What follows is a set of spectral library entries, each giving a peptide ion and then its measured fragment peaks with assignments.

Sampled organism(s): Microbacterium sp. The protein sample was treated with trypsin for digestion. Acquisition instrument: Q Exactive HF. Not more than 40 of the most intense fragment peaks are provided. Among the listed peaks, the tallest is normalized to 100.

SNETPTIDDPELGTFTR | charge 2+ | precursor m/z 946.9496
138.161 / 4, 171.113 / 12 LG internal, 175.119 / 13 y1+, 181.098 / 8 TP-H2O internal, 185.056 / 17 b2-NH3+, 199.109 / 14 TP internal, 199.181 / 4, 202.082 / 44 b2+, 213.087 / 8 DP internal, 231.099 / 6 ET internal
294.181 / 5, 301.116 / 4, 314.098 / 6 b3-NH3+, 331.125 / 24 b3+, 414.161 / 7 b4-H2O+, 415.146 / 13 b4-NH3+, 427.214 / 4, 432.173 / 13 b4+, 542.251 / 17, 581.305 / 13 y5+
694.387 / 5 y6+, 920.487 / 100 y8+, 931.468 / 12, 1018.497 / 5, 1035.507 / 20 y9+, 1150.543 / 46 y10+, 1203.551 / 5, 1263.622 / 17 y11+, 1364.679 / 7 y12+, 1461.724 / 84 y13+
1562.767 / 5 y14+
Assignment confidence: almost certain, 99%